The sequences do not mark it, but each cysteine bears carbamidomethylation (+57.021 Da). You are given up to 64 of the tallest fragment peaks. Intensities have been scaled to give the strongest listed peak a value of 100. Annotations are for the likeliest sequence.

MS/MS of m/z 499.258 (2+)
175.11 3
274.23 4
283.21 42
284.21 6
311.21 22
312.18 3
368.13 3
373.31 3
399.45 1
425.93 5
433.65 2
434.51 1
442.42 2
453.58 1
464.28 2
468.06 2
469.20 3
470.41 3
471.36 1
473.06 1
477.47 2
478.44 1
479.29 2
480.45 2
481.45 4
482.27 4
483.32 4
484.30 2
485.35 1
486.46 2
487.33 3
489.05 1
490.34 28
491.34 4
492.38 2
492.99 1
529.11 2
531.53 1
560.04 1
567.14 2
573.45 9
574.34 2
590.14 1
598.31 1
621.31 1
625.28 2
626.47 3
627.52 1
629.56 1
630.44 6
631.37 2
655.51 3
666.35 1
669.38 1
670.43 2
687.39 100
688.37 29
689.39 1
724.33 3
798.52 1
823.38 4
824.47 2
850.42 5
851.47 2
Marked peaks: y6 (687.39) | a2 (283.21) | y6 isotope (688.37) | precursor-H2O++ (490.34) | b2 (311.21) | y5 (630.44) | y7 (850.42) | b7 (823.38) | y2 (274.23) | y4-H2O (483.32) | a4 (469.20) | b6 (724.33) | y3 (373.31) | y1 (175.11) | b3 (368.13) | b5 (625.28) | y6-NH3 (670.43) | b4-H2O (479.29) | b7 isotope (824.47) | y7 isotope (851.47) | y5 isotope (631.37)
Top candidate: FYGEQVVR - 99%
Chemical formula: C46H68N12O13 | Matched intensity: 74% | Residues whose order the peaks leave open: E4-Q5

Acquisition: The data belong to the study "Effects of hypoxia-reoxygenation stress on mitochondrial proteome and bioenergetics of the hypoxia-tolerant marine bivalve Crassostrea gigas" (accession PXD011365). The sample was taken from Magallana gigas. Sample conditions: material: gill mitochondria; extract: phosphoprotein-enriched mitochondrial proteins. Proteolytic enzyme: trypsin. The fragment scans are low resolution (about ±0.5 m/z).